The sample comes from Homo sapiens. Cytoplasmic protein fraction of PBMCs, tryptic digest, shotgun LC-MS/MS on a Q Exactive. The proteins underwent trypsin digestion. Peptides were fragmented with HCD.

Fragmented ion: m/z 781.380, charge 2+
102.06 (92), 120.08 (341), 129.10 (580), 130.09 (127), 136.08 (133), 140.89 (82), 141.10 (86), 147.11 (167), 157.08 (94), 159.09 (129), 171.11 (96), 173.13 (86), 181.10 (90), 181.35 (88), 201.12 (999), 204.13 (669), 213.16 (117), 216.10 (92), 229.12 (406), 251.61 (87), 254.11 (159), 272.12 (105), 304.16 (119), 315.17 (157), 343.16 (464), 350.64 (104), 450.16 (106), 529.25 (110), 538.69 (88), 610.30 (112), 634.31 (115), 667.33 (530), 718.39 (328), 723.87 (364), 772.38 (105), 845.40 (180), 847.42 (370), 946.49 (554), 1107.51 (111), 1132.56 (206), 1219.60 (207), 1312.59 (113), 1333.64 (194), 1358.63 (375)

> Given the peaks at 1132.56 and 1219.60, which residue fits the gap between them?
With a residue mass of 87.03, serine (S) matches the gap of 87.04.

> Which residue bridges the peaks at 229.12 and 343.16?
The distance between the peaks is 114.04, which fits the residue mass of asparagine (N), 114.04.

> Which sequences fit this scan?
DINSWVERQTEGK, fairly high

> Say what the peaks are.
[(201.12, "a2"), (204.13, "y2"), (129.10, "y1-H2O"), (946.49, "y8"), (667.33, "y11++"), (343.16, "b3"), (229.12, "b2"), (1358.63, "b11"), (847.42, "y7"), (723.87, "y12++"), (718.39, "y6"), (1219.60, "y10"), (1132.56, "y9"), (1333.64, "y11"), (147.11, "y1"), (315.17, "a3"), (159.09, "immonium W"), (130.09, "y1-NH3"), (610.30, "y10++"), (772.38, "prec-H2O++"), (102.06, "immonium E")]

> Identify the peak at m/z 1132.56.
The identity of the m/z 1132.56 peak is y9: the last 9 residues (WVERQTEGK), charge 1+.

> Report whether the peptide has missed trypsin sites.
Yes, 1; the enzyme did not cut after R8.

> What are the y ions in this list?
y1, y2, y6, y7, y8, y9, y10, y11 and y12.